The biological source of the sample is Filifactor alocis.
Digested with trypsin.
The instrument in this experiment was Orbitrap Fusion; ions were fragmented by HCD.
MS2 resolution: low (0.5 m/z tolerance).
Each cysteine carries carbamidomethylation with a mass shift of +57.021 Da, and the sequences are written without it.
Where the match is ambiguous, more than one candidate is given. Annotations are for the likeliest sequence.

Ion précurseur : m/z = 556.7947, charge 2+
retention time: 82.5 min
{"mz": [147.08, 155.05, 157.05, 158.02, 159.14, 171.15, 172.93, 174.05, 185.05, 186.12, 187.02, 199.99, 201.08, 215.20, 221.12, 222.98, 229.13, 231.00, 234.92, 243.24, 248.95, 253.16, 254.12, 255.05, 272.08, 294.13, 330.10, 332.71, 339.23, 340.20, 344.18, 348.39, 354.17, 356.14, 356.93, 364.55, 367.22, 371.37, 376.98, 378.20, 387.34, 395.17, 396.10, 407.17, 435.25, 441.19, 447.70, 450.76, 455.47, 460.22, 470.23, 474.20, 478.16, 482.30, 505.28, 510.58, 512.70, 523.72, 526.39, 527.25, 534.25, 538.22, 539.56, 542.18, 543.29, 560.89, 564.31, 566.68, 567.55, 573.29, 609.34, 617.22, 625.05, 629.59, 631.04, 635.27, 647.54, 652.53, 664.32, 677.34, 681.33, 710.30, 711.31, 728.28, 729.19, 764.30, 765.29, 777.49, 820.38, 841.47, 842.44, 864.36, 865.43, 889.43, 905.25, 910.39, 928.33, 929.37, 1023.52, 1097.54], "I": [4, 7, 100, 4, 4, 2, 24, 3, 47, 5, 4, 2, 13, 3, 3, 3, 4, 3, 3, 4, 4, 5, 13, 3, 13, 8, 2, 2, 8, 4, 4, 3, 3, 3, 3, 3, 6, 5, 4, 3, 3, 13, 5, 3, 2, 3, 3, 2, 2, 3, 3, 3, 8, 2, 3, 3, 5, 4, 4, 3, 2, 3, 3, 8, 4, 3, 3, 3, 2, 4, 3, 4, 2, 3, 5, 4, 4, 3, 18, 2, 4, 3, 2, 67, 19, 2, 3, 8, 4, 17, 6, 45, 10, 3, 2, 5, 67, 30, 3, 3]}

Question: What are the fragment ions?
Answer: 147.08: y1 +K; 294.13: y2 +F; 395.17: y3 +T; 542.18: y4 +M[Oxidation]; 728.28: y5 +W; 841.47: y6 +I; 928.33: y7 +S; 185.05: b2 +AL; 272.08: b3 +S; 710.30: y5-H2O; 910.39: y7-H2O; 1023.52: y8-H2O; 254.12: b3-H2O; 367.22: b4-H2O; 157.05: a2; 729.19: y5 isotope; 842.44: y6 isotope; 929.37: y7 isotope

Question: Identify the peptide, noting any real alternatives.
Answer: ALSIWM[Oxidation]TFK
Assignment confidence: 0.99